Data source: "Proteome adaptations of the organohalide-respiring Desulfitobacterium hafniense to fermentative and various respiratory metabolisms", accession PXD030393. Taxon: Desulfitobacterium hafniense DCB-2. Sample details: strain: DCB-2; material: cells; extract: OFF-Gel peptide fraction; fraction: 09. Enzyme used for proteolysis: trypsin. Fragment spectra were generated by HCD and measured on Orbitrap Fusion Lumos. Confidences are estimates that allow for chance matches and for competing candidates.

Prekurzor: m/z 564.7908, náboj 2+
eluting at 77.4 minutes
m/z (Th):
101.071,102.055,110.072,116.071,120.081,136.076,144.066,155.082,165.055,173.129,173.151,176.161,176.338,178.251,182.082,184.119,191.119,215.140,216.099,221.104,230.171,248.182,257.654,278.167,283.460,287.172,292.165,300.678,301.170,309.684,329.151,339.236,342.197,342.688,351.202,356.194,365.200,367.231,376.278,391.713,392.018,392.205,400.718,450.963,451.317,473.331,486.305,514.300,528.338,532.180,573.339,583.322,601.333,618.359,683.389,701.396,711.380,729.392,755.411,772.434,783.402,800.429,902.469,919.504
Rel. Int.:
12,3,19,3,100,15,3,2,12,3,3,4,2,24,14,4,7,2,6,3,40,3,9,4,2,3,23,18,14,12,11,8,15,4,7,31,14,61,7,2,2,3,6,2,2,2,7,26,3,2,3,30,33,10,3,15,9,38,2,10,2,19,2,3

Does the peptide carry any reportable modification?
Yes, specifically a TMT 6/10/11-plex tag on the N-terminus.

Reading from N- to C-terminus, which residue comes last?
Residue: tyrosine (Y).

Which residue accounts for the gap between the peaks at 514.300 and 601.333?
Spacing 87.033 -> serine (S), residue mass 87.032.

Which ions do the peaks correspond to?
y(1) +Y	182.082
y(2) +F	329.151
b(1) +[TMT6plex]-H	367.231
b(2) +F	514.300
b(3) +S	601.333
b(4) +Q	729.392
b(4)^2+	365.200
b(5) +A	800.429
b(5)^2+	400.718
b(3)-H2O	583.322
b(4)-H2O	711.380
b(4)-H2O^2+	356.194
b(5)-NH3	783.402
b(5)-H2O^2+	391.713
b(5)-NH3^2+	392.205
a(1)	339.236
a(2)	486.305
a(3)	573.339
a(4)	701.396
a(5)	772.434
int SQ	216.099
Imm-Q	101.071
Imm-H	110.072
Imm-F	120.081
Imm-Y	136.076
whole tag	230.171

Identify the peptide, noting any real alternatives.
[TMT6plex]-HFSQAFY
Estimated probability: 99%
Not ruled out: none

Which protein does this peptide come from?
Sigma54 specific transcriptional regulator, Fis family (Dhaf_1361, B8G299), residues 240 to 246.